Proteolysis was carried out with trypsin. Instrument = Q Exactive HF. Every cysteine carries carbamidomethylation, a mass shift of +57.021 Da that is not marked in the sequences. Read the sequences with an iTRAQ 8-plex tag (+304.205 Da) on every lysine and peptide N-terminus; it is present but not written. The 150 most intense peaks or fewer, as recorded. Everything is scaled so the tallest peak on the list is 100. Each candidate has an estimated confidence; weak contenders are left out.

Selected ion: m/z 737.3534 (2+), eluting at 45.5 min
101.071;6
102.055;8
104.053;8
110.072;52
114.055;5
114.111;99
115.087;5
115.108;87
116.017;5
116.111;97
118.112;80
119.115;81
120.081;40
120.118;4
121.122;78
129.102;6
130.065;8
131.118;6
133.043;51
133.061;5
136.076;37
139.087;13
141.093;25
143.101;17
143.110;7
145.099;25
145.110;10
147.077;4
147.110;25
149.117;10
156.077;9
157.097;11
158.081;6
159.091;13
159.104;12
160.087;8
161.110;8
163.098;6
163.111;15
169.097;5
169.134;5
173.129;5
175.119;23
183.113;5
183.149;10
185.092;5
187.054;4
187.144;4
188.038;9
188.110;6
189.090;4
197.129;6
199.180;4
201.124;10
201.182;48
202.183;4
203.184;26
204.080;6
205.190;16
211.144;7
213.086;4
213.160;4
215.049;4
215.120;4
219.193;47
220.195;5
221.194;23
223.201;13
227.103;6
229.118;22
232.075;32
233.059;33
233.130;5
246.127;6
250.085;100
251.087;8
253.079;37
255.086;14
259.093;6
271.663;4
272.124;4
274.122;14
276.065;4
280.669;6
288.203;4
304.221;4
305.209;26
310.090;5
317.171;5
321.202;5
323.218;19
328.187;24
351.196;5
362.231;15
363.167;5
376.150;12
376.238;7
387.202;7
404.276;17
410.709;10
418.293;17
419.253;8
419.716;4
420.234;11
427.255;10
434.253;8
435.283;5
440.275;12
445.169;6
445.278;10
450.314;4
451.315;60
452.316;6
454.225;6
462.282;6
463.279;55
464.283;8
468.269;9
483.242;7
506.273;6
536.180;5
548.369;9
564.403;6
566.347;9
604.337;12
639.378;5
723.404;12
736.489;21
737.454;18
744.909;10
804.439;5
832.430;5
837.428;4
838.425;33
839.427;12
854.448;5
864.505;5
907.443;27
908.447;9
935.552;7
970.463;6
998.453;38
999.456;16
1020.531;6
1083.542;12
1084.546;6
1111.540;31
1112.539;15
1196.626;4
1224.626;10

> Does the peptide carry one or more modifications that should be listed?
The answer is no.

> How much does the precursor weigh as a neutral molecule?
1472.692 Da, obtained as 2 × (m/z − 1.00728).

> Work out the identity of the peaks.
250.09 is y2, 363.17 is y3, 362.23 is b1, 463.28 is b2, 723.40 is b4, 838.43 is b5, 998.45 is b6, 1111.54 is b7, 1224.63 is b8, 232.08 is y2-H2O, 445.28 is b2-H2O, 435.28 is a2, 970.46 is a6, 1083.54 is a7, 1196.63 is a8, 376.15 is internal PYD, 536.18 is internal PYDC, 133.04 is imm(C(cam)), 136.08 is imm(Y), 114.11 is tag reporter, 115.11 is tag reporter, 116.11 is tag reporter, 118.11 is tag reporter, 119.12 is tag reporter, 120.12 is tag reporter, 121.12 is tag reporter, 251.09 is y2 M+1, 464.28 is b2 M+1, 839.43 is b5 M+1, 999.46 is b6 M+1, 1084.55 is a7 M+1, 1112.54 is b7 M+1

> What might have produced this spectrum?
GTPYDCLICA
Est. probability: 99%
Alternative assignments: none close

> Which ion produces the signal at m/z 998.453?
m/z 998.453 is b6: the first 6 residues (GTPYDC), charge 1+.

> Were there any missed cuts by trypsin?
Zero missed sites.

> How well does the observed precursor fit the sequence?
Error in ppm: -1.6 (calculated m/z 737.3546).